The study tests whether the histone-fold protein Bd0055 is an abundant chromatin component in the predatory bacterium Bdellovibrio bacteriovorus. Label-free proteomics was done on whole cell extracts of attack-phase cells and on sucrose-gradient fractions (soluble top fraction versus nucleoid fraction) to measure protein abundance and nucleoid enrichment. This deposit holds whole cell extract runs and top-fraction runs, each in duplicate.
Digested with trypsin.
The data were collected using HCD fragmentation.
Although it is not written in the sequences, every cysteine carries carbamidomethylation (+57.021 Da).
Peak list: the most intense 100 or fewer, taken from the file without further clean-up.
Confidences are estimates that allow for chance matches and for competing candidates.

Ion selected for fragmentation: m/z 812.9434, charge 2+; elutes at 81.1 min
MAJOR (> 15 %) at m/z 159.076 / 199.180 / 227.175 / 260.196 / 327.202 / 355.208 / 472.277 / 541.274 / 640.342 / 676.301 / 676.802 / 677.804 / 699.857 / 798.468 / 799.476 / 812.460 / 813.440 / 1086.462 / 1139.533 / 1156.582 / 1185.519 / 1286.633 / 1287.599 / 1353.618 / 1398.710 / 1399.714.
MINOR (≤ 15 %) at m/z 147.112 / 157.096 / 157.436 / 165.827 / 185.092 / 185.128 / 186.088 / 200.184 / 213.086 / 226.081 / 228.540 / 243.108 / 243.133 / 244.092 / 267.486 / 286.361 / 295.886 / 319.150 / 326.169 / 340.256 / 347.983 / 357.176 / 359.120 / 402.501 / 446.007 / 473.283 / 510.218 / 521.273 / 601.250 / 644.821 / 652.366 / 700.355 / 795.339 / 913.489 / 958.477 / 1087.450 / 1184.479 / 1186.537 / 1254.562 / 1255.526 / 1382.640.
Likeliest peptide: LILENEDPTKPDLK
Conf.: 99%
PTMs: none | Elemental formula: C72H121N17O25 | Precursor error: +0.2 ppm | Matched intensity: 55% | Protein: Adventurous gliding motility protein U (B9G79_11430, A0A1Z3N9J3) | Observed mass: 1623.872 Da | Stretches of unproven order: N5-E6, P8-K10, P11-D12
Matched peaks:
y1	147.11
y2	260.20
y4	472.28
y7	798.47
y8	913.49
y10	1156.58
y12	1398.71
y12²⁺	699.86
b2	227.18
b3	340.26
a2	199.18
internal-DP-CO	185.09
internal-DP	213.09
internal-EN-H2O	226.08
internal-LE	243.13
internal-EN	244.09
internal-PDL	326.17
internal-PTK	327.20
internal-LEN	357.18
internal-NED	359.12
internal-PTKPDL	652.37
a2 M+1	200.18
y4 M+1	473.28
y12²⁺ M+1	700.36
y7 M+1	799.48
y12 M+1	1399.71